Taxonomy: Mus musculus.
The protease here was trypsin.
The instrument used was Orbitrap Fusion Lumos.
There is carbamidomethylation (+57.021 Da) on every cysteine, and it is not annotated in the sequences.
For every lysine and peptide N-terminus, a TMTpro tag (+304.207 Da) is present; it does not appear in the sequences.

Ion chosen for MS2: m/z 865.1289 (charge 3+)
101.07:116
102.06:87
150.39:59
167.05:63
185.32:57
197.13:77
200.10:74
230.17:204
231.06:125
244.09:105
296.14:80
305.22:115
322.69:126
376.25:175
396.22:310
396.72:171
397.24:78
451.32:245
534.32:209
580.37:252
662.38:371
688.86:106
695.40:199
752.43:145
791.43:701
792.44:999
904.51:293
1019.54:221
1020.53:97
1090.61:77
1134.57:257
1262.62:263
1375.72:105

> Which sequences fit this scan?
{"AGTQELDDQIQANLPDEK": "very high"}

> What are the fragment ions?
- 792.44: y4
- 791.43: b5
- 662.38: b4
- 904.51: b6
- 1262.62: b9
- 1134.57: b8
- 580.37: y2
- 451.32: y1
- 1019.54: b7
- 534.32: b3
- 695.40: y3
- 376.25: b1
- 396.72: y4(2+)
- 231.06: int. DD
- 101.07: imm. Q
- 305.22: tag ion
- 244.09: int. DQ
- 1375.72: b10
- 102.06: imm. E
- 1090.61: y7
- 200.10: int. QA

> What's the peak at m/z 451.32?
Ion y1 is the peak at m/z 451.32: the last residue (K), charge 1+.

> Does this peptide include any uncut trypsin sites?
None were missed.

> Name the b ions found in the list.
b1, b3, b4, b5, b6, b7, b8, b9 and b10.